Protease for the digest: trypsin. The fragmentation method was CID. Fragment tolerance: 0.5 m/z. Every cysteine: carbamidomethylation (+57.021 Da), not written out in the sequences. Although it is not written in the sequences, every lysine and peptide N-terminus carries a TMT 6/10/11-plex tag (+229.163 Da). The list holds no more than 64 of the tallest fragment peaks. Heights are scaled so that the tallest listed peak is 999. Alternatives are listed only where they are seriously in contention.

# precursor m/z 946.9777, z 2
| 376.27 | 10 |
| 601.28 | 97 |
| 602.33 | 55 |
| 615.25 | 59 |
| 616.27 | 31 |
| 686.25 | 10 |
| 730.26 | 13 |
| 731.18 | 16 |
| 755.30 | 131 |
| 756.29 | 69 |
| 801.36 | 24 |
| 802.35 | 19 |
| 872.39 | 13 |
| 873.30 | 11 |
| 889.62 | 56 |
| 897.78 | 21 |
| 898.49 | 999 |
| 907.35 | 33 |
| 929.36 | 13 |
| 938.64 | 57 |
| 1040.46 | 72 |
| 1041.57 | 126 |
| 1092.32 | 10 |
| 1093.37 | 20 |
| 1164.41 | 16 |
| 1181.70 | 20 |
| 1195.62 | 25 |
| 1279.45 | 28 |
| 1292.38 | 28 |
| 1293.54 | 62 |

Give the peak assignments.
| m/z | ion |
|---|---|
| 376.27 | y1 +K |
| 601.28 | y4 +PGA |
| 730.26 | y5 +E |
| 801.36 | y6 +A |
| 1040.46 | y9 +PAA |
| 615.25 | b4 |
| 686.25 | b5 +A |
| 1092.32 | b9 |
| 1292.38 | b11 +AE |
| 755.30 | b6-H3PO4 |
| 898.49 | p-H3PO4(2+) |
| 616.27 | b4 13C |
| 756.29 | b6-H3PO4 13C |

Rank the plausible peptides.
VNGDAS[Phospho]PAAAEPGAK
Assignment confidence: 0.99

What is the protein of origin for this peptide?
Myristoylated alanine-rich C-kinase substrate (Marcks, P26645), residues 41 to 55.

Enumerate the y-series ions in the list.
y1, y4, y5, y6 and y9.

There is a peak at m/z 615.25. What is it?
m/z 615.25 is due to b4, that is, the first 4 residues (VNGD), charge 1+.

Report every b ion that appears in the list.
b4, b5, b9 and b11.